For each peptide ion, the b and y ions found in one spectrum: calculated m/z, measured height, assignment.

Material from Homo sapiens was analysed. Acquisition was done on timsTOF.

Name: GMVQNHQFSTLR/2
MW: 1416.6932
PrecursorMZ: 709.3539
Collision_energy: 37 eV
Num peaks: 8
476.283 75 y4
623.351 100 y5
667.298 31 b6
751.410 92 y6
795.357 39 b7
888.469 48 y7
1002.512 69 y8
1130.570 36 y9

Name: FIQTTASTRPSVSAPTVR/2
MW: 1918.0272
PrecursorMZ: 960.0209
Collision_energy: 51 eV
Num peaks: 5
375.235 100 y3
389.218 81 b3
913.510 17 y9
1006.532 98 b9
1190.616 34 b11

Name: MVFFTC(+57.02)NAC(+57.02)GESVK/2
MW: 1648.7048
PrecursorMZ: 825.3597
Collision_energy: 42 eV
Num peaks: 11
333.213 98 y3
378.185 100 b3
462.256 45 y4
519.277 52 y5
525.253 80 b4
679.308 35 y6
750.345 41 y7
864.388 35 y8
1024.419 53 y9
1125.466 50 y10
1272.535 32 y11

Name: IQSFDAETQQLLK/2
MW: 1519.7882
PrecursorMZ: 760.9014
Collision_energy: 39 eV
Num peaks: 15
242.150 69 b2
329.182 100 b3
373.281 70 y3
476.250 72 b4
591.277 88 b5
629.398 50 y5
730.446 82 y6
791.357 71 b7
859.488 58 y7
930.525 72 y8
1020.463 34 b9
1045.552 20 y9
1148.522 35 b10
1192.621 83 y10
1279.653 85 y11

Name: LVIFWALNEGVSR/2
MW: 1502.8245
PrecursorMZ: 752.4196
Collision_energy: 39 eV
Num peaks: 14
213.160 33 b2
262.151 41 y2
326.244 44 b3
418.241 54 y4
473.312 26 b4
547.283 15 y5
659.392 20 b5
661.326 59 y6
730.429 29 b6
774.410 10 y7
845.448 100 y8
1031.527 39 y9
1178.595 31 y10
1291.679 38 y11

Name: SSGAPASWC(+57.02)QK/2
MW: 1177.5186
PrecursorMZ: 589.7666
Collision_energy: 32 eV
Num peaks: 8
303.130 54 b4
435.202 20 y3
621.281 23 y4
708.313 92 y5
779.350 31 y6
876.403 26 y7
1004.462 100 y9
1091.494 38 y10

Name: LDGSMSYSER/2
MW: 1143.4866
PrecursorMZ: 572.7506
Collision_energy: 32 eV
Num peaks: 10
373.172 40 b4
391.194 23 y3
504.212 33 b5
554.257 15 y4
641.289 100 y5
754.308 20 b7
772.329 81 y6
859.361 27 y7
916.383 96 y8
1031.410 59 y9

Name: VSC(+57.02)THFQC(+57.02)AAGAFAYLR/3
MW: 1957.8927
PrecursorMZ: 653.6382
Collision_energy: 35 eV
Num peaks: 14
451.266 100 y3
522.303 81 y4
546.224 45 b9^2
585.245 45 b5
669.372 73 y5
732.313 73 b6
740.409 49 y6
797.430 64 y7
860.372 43 b7
868.468 36 y8
930.419 33 y16^2
939.505 55 y9
1020.403 39 b8
1091.440 28 b9